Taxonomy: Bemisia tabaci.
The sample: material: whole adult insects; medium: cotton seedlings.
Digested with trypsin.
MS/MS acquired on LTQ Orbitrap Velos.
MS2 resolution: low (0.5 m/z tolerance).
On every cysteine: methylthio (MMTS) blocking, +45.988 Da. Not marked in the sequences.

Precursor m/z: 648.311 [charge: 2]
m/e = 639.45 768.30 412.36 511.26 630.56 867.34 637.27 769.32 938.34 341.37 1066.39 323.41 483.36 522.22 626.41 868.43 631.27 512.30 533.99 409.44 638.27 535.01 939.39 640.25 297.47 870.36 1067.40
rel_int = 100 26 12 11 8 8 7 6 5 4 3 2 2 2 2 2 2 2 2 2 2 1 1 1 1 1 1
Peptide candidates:
* QTQAVMDLCLK - 99%
Mods: only the fixed ones | Molecular formula: C53H94N14O17S3 | Theoretical neutral mass: 1294.6084 Da | Protein match: NADH dehydrogenase [ubiquinone] 1 alpha subcomplex subunit 8 (BEMITA_LOCUS378, A0A9P0EYH4) | Protein positions: 104-114 | Organism: Bemisia tabaci
Assigned peaks:
* 522.22 = y4
* 637.27 = y5
* 768.30 = y6
* 867.34 = y7
* 938.34 = y8
* 1066.39 = y9
* 511.26 = b5-NH3
* 639.45 = prec-H2O++
* 512.30 = b5-NH3 iso1
* 638.27 = y5 iso1
* 769.32 = y6 iso1
* 868.43 = y7 iso1
* 939.39 = y8 iso1
* 1067.40 = y9 iso1